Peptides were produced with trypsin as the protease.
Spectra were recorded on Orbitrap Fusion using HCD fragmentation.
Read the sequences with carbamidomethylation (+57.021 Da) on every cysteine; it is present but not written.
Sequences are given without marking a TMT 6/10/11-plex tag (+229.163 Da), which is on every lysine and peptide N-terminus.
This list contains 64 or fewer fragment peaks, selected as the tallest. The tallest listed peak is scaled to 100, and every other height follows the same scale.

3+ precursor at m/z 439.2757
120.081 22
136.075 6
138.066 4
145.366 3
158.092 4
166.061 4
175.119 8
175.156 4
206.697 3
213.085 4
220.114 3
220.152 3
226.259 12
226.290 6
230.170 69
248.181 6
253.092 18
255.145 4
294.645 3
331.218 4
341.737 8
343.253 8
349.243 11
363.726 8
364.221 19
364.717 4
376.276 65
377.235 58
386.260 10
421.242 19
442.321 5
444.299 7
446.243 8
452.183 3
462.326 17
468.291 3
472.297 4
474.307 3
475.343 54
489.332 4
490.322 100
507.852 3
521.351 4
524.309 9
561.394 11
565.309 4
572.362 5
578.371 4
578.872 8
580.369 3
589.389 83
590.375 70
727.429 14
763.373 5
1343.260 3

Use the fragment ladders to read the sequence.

The neutral mass is 1314.805 Da for the 3+ precursor at m/z 439.2757.

Reading from the C-terminal end, the y series starts at water plus a proton (19.018):
y1 376.276: +357.258 = K(+229.16)
y2 475.343: +99.067 = V
y3 590.375: +115.032 = perhaps D
y4 727.429: +137.054 = H
Final y -> MH+: 588.38 = a gap, not read here

b ladder (N-terminus first), start = proton (1.007):
b1 377.235: +376.228 = F with the terminal +229.16
b2 490.322: +113.087 = L/I
b3 589.389: +99.067 = V

That gives FLVH{115.032}VK; these steps do not settle the rest. Leu and Ile weigh the same, so both are written L.

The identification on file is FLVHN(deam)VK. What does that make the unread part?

115.032: N(deam), 115.027 by calculation
Peptide mass: 1314.807 Da (calculated).

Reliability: very strong
Interpreted peaks:
120.081,imm. F
230.170,tag ion
253.092,int(HN(deam))
349.243,a1+
363.726,b4++
364.221,y4++
376.276,y1+
377.235,b1+
421.242,b5++
462.326,a2+
475.343,y2+
490.322,b2+
561.394,a3+
572.362,y3-H2O+
589.389,b3+
590.375,y3+
727.429,y4+